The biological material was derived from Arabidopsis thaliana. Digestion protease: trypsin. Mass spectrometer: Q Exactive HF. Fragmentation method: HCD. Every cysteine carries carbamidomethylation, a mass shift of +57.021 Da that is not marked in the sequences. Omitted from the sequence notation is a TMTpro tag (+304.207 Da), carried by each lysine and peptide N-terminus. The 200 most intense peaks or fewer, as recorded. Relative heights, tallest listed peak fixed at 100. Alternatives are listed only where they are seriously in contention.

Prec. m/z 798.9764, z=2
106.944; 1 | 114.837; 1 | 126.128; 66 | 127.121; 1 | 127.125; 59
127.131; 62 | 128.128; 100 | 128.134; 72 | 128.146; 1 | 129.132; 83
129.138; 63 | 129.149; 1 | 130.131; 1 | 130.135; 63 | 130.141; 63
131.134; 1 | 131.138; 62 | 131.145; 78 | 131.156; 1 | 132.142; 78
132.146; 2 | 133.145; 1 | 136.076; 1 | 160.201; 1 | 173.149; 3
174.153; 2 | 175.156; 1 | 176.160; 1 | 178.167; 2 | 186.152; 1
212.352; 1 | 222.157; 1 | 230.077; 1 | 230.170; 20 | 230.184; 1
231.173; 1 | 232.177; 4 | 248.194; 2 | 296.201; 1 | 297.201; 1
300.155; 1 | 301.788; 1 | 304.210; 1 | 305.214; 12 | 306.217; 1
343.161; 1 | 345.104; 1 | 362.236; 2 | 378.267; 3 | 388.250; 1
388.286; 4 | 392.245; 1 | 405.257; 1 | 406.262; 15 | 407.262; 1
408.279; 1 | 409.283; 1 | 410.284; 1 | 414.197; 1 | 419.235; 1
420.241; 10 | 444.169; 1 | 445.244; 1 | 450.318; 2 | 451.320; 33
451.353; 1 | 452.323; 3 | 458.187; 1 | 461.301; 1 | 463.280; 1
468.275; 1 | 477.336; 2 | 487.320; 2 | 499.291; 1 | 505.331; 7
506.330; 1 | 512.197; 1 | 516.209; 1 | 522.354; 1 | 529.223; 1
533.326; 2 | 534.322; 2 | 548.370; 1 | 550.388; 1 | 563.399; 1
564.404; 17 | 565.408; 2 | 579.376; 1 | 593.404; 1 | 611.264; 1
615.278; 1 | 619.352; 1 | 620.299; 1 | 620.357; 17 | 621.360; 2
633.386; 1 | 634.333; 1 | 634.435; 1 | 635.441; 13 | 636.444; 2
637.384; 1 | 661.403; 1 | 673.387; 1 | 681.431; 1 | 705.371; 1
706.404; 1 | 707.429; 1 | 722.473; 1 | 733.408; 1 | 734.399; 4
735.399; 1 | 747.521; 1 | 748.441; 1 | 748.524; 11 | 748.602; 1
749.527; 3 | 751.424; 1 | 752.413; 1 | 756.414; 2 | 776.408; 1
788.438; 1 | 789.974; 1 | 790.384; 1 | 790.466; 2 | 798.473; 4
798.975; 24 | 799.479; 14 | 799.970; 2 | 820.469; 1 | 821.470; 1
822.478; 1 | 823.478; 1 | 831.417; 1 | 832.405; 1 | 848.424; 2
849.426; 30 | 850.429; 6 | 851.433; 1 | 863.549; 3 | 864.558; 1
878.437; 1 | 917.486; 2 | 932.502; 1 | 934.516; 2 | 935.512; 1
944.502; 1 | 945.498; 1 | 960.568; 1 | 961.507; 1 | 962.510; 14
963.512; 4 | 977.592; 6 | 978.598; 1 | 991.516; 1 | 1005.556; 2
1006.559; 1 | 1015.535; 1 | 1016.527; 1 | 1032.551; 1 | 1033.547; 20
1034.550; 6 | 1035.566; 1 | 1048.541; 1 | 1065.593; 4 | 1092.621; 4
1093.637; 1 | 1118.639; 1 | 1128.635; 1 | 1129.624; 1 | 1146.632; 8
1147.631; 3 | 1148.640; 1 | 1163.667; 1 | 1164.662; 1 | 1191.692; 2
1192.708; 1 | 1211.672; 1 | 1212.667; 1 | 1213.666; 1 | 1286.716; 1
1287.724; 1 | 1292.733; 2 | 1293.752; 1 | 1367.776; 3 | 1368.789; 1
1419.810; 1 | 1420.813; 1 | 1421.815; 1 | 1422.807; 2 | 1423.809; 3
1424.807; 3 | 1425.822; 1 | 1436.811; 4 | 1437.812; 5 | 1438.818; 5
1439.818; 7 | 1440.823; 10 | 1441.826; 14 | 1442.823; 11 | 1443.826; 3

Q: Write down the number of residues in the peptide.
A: Residues: 9.

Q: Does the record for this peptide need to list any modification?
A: No, none.

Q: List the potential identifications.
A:
* TVDNDLALK, 0.99

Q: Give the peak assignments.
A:
451.320,y1
564.404,y2
635.441,y3
748.524,y4
863.549,y5
977.592,y6
1092.621,y7
1191.692,y8
406.262,b1
505.331,b2
620.357,b3
734.399,b4
849.426,b5
962.510,b6
1033.547,b7
1146.632,b8
960.568,y6-NH3
487.320,b2-H2O
831.417,b5-H2O
832.405,b5-NH3
944.502,b6-H2O
1015.535,b7-H2O
378.267,a1
477.336,a2
706.404,a4
934.516,a6
1005.556,a7
1118.639,a8
789.974,p-H2O 2+
790.466,p-NH3 2+
798.975,p 2+
230.077,int(DN)
300.155,int(DLA)
343.161,int(NDL)
345.104,int(DND)
414.197,int(NDLA)
444.169,int(VDND)
458.187,int(DNDL)
305.214,intact tag
126.128,reporter ion
127.121,reporter ion
127.125,reporter ion
127.131,reporter ion
128.128,reporter ion
128.134,reporter ion
129.132,reporter ion
129.138,reporter ion
130.131,reporter ion
130.135,reporter ion
130.141,reporter ion
131.134,reporter ion
131.138,reporter ion
131.145,reporter ion
132.142,reporter ion
132.146,reporter ion
133.145,reporter ion
306.217,intact tag isotope
407.262,b1 isotope
452.323,y1 isotope
506.330,b2 isotope
565.408,y2 isotope
621.360,b3 isotope
636.444,y3 isotope
735.399,b4 isotope
749.527,y4 isotope
799.479,p 2+ isotope
850.429,b5 isotope
851.433,b5 2nd isotope
864.558,y5 isotope
935.512,a6 isotope
945.498,b6-H2O isotope
963.512,b6 isotope
978.598,y6 isotope
1006.559,a7 isotope
1034.550,b7 isotope
1147.631,b8 isotope
1148.640,b8 2nd isotope

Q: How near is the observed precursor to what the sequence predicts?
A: m/z calculated: 798.9763. Resulting error: +0.2 ppm.

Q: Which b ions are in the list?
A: b1, b2, b3, b4, b5, b6, b7 and b8.

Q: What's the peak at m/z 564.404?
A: m/z 564.404: y2, the last 2 residues (LK), charge 1+.

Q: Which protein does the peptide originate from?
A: Clathrin heavy chain 1 (CHC1, Q0WNJ6), residues 482 to 490 (not unique: other genes encoding it, 3).